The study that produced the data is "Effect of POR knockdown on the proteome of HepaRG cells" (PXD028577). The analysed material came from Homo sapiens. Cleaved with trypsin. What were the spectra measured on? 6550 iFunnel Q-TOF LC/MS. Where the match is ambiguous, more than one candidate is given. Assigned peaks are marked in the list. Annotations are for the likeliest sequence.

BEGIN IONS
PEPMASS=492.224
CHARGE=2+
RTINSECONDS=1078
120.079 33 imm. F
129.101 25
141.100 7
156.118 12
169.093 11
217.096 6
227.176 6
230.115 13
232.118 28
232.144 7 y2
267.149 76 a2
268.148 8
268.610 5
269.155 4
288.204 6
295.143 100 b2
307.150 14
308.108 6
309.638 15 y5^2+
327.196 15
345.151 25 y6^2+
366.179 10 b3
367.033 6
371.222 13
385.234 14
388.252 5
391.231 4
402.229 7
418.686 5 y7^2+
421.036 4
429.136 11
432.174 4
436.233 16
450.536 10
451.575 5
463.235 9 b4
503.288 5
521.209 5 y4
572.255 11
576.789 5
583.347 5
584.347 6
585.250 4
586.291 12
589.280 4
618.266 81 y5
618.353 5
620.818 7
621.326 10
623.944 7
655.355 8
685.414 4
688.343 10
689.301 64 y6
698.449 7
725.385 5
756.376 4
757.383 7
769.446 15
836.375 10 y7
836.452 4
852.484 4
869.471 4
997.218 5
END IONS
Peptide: FFAPEC[Carbamidomethyl]GR
Estimated probability: 99%
Lower-ranked matches: none in contention
Chemical formula: C44H62N12O12S
Matched intensity: 51%
Bonds covered: 5 of 7
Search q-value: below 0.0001
Protein match: PDZ and LIM domain protein 5 (PDLIM5, Q96HC4)
Position in protein: 474-481
Protein's organism: Homo sapiens
Neutral mass: 982.433 Da